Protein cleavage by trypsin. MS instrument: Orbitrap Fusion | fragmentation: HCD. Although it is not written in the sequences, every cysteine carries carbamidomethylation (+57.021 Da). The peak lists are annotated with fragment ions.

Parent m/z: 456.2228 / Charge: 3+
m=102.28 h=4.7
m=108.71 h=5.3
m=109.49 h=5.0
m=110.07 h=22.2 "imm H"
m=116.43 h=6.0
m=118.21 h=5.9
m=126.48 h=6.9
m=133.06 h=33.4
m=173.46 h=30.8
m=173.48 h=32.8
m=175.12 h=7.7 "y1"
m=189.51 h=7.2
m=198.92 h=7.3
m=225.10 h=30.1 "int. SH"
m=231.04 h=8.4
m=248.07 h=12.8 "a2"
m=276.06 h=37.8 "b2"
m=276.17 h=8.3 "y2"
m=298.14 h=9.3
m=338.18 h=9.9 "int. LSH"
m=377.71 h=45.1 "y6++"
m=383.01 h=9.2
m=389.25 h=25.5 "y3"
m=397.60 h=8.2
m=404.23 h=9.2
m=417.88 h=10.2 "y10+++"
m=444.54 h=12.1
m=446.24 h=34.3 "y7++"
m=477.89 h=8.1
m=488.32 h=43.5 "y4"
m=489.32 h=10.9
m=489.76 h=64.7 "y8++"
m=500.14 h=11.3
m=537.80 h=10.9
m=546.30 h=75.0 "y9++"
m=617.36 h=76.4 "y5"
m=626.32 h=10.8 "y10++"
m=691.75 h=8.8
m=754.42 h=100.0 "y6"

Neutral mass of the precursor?
That works out to 1365.647 Da: (m/z − 1.00728) × 3.

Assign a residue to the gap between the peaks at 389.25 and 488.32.
They sit 99.07 apart, and that matches valine (V) (residue mass 99.07).

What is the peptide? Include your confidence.
DCLSHHEVLTR
Conf.: 0.99